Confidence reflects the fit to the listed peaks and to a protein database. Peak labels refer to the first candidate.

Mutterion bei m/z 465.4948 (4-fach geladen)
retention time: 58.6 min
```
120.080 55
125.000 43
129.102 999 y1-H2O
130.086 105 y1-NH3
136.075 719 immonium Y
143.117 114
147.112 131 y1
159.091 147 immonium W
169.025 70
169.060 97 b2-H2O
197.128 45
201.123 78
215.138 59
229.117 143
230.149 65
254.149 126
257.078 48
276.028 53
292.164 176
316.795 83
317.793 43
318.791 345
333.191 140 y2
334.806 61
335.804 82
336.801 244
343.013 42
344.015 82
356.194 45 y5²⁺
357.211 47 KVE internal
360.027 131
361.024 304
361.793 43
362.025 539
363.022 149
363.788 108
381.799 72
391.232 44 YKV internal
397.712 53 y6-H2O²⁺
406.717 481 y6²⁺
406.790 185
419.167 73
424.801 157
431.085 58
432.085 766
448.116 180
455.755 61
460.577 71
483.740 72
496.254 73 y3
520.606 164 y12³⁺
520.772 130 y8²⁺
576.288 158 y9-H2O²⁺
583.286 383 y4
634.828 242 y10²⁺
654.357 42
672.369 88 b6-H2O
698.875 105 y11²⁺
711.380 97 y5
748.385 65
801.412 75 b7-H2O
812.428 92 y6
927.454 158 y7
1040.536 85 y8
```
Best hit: EGIYKVEIDTKSYWK [likely, 75%]; or EGLYKVELDTKSYWK [unlikely, 20%]
These differ only by I and L, which have the same mass.

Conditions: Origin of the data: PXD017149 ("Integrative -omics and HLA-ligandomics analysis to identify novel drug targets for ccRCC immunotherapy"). Sample: Homo sapiens. The sample: material: tumor tissue; clinical group: clear cell renal cell carcinoma; extract: HLA class II peptides (Tü39 and L243 immunoprecipitation). Data were acquired on peptides that had not been treated with a protease. The peptide ions were fragmented by HCD; the mass spectrometer was LTQ Orbitrap.